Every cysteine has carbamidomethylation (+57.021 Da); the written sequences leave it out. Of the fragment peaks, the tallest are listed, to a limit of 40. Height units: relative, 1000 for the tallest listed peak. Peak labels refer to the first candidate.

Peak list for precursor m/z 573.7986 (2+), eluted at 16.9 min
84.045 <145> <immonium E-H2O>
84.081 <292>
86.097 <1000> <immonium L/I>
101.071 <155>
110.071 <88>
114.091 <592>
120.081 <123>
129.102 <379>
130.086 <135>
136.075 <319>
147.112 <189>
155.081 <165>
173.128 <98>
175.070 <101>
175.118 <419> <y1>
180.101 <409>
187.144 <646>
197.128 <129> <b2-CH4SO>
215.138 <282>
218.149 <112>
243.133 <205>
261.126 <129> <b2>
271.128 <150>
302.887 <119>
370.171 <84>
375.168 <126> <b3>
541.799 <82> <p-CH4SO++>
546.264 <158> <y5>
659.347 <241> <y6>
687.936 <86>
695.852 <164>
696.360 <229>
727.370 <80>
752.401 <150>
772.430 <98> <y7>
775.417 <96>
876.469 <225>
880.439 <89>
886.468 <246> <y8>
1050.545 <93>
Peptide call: LM(ox)NLLAENGR
Confidence: 99%
Alternative assignments: -
Molecular formula: C47H83N15O16S
Error: -3.2 ppm
Intensity explained: 32%
Bond coverage: 5 of 9
From protein: ATP synthase peripheral stalk subunit OSCP, mitochondrial (Atp5po, Q9DB20)
Taxon: Mus musculus
Neutral mass: 1145.583 Da
Peptide ends: one end was not made by the enzyme

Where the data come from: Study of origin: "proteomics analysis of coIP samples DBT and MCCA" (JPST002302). Organism: Mus musculus. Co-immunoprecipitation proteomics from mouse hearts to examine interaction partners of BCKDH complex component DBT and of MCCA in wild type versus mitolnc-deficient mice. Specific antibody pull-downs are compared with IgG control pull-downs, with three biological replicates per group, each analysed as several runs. Proteolytic enzyme: trypsin. Precursors were fragmented using HCD; instrument: Q Exactive.